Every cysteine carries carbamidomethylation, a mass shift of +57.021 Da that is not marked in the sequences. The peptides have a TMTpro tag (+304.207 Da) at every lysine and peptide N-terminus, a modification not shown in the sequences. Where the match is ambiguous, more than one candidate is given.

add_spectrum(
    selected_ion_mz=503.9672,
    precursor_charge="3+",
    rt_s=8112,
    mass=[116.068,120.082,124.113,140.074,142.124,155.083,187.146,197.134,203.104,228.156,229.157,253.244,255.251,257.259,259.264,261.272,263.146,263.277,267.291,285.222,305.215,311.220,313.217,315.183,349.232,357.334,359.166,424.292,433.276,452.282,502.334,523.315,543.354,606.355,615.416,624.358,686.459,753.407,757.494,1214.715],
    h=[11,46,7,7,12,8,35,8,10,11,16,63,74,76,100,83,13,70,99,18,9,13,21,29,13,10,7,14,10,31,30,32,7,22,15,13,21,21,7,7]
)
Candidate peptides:
1) FATEAAITILR: 0.99
Modifications: only the fixed ones
Error: -5.9 ppm
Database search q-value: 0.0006
Taxon: Cricetulus griseus
Measured neutral mass: 1508.880 Da
What each peak is:
502.334 → y4
615.416 → y5
686.459 → y6
757.494 → y7
452.282 → b1
523.315 → b2
624.358 → b3
753.407 → b4
606.355 → b3-H2O
424.292 → a1
120.082 → immonium F
305.215 → intact tag

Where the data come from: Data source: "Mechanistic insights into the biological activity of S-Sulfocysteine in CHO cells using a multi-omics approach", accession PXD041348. The sample originates from Cricetulus griseus. Experimental condition: run type: fraction series; strain: CHO-K1 GS; material: cells; extract: tryptic peptides, high pH reversed-phase fraction; fraction: fraction 3. Protease for the digest: trypsin. The measurements were made on timsTOF Pro.